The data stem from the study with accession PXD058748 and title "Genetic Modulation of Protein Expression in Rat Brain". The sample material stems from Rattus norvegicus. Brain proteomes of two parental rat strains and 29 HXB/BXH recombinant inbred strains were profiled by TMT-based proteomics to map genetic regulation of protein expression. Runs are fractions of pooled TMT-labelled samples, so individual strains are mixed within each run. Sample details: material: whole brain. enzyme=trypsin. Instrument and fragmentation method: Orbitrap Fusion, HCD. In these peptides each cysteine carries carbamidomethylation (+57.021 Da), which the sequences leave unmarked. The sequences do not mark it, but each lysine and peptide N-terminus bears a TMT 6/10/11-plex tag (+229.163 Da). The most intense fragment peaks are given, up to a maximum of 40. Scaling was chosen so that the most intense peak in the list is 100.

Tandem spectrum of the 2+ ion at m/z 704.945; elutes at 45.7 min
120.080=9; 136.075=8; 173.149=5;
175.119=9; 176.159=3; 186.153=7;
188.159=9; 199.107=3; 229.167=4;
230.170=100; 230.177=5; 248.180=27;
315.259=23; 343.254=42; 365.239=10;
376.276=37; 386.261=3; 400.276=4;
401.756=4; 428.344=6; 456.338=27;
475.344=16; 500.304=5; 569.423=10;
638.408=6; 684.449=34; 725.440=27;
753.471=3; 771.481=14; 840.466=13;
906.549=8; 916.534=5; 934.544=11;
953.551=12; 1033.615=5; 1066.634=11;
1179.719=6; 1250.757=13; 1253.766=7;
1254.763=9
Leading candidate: LLLDSYVK, probability 0.99
Modified residues: only the fixed ones
Chemical formula: C61[13C]8H115N11[15N]2O17
Theoretical neutral mass: 1407.8743 Da
Matched intensity: 75%
Protein match: non-specific serine/threonine protein kinase (Pak6, A0ABK0LCF1)
Species: Rattus norvegicus
Precursor neutral mass: 1407.875 Da
Residues the ladder does not order: none
Fragment ions:
cleaved tag	230.17
b1	343.25
y1	376.28
b4	684.45
y4	725.44
b2	456.34
a1	315.26
y2	475.34
b5	771.48
y5	840.47
y6	953.55
b6	934.54
y7	1066.63
b3	569.42
a6	906.55
imm. Y	136.08
y3	638.41
a2	428.34
b6-H2O	916.53
b7	1033.62
b5-H2O	753.47